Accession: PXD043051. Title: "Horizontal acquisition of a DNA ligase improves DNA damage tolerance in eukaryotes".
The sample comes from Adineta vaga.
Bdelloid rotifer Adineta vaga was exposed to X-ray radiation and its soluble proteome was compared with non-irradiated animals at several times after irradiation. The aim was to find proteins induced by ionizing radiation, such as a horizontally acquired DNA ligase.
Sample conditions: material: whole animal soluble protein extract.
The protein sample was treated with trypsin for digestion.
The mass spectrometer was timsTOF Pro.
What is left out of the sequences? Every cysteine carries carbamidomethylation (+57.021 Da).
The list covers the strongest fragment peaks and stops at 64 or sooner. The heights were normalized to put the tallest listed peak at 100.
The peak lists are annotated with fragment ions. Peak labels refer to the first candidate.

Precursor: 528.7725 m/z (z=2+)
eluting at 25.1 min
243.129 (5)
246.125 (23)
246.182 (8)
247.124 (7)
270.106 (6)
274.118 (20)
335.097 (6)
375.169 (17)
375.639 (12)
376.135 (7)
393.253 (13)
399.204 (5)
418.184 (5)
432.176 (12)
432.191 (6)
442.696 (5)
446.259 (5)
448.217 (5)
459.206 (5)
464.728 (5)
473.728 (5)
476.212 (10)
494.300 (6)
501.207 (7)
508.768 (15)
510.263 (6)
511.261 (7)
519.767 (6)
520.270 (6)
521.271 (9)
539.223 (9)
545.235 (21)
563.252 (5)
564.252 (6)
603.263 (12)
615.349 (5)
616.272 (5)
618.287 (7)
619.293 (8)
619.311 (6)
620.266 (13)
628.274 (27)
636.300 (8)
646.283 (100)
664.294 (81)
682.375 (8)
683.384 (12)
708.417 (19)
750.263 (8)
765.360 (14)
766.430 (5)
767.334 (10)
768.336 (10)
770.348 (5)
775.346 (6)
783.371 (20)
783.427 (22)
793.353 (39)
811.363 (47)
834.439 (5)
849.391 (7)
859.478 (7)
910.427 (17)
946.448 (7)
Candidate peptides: none found
Neutral mass: 1055.530 Da